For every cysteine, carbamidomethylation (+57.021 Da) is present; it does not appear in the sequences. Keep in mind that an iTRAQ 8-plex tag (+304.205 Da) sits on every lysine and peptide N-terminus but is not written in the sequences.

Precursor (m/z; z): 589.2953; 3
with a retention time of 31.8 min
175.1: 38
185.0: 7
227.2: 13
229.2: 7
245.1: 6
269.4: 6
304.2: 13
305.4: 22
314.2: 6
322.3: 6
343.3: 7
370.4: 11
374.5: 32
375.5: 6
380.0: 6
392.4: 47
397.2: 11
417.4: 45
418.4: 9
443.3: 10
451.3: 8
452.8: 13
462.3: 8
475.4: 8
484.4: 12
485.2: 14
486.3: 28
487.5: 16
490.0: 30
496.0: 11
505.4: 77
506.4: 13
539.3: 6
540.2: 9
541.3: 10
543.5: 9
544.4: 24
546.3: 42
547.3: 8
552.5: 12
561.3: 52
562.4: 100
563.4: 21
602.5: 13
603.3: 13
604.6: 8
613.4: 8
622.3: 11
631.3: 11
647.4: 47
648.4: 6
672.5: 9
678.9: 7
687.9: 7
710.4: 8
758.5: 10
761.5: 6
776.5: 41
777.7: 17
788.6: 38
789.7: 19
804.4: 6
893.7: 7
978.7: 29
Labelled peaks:
175.1,y1
304.2,y2
417.4,y3
546.3,y4
647.4,y5
776.5,y6
978.7,y8
490.0,y8++
631.3,y11++
687.9,y12++
392.4,b1
505.4,b2
562.4,b3
788.6,b5
496.0,b7++
380.0,y6-H2O++
678.9,y12-H2O++
544.4,b3-H2O
443.3,b6-H2O++
418.4,y3 isotope
506.4,b2 isotope
547.3,y4 isotope
563.4,b3 isotope
648.4,y5 isotope
777.7,y6 isotope
789.7,b5 isotope
Sequence: SLGPEN(+0.98)SETELER 0.85; alternatively none of these 0.15
Mods: deamidation on N6
Formula: C66[13C]7H120N19[15N]O30
Monoisotopic mass: 1764.8684 Da
Precursor error: -2.5 ppm
Protein match: Shootin-1 (Shtn1, A0MZ67)
Position in protein: 467-479
Neutral mass: 1764.864 Da

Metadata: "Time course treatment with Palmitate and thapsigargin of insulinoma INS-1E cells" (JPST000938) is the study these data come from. Species: Rattus rattus. Sample conditions: material: INS-1E insulinoma cells; strain: INS-1E. Digestion was done with trypsin. The instrument was LTQ Orbitrap Velos, and the fragmentation method was CID. Fragment masses are of low resolution, good to about 0.5 m/z.